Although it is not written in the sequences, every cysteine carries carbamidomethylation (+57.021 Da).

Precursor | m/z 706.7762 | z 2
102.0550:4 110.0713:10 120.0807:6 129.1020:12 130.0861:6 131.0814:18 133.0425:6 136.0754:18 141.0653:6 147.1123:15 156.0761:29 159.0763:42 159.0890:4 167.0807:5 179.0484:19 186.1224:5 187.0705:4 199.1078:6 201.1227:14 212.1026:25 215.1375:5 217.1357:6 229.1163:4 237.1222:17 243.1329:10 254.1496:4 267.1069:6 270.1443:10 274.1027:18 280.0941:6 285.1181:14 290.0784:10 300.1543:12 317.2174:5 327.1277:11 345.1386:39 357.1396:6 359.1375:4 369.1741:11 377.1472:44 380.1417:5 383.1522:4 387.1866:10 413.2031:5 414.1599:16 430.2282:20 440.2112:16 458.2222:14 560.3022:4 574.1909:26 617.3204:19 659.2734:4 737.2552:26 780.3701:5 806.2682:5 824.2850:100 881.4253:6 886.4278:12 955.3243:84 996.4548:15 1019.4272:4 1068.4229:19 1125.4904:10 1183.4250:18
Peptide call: ASADLMSYCEEH
Confidence: 99%
Modified residues: only the fixed ones | Formula: C57H85N15O23S2 | Theoretical neutral mass: 1411.5384 Da | Mass error: -0.4 ppm | Backbone bonds with an ion: 10 of 11 | Taxon: Homo sapiens | Measured neutral mass: 1411.538 Da
Peak identities:
mz,ion
156.0761,y1
285.1181,y2
414.1599,y3
574.1909,y4
737.2552,y5
824.2850,y6
955.3243,y7
1183.4250,y9
159.0763,b2
345.1386,b4
458.2222,b5
267.1069,y2-H2O
806.2682,y6-H2O
141.0653,b2-H2O
212.1026,b3-H2O
327.1277,b4-H2O
440.2112,b5-H2O
131.0814,a2
430.2282,a5
187.0705,int AD
201.1227,int DL-CO
229.1163,int DL
274.1027,int SAD
290.0784,int CE
300.1543,int ADL
387.1866,int SADL
102.0550,Imm-E
110.0713,Imm-H
133.0425,Imm-C(cam)
136.0754,Imm-Y

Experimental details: The specimen is from Homo sapiens. Precursor fragmentation: HCD.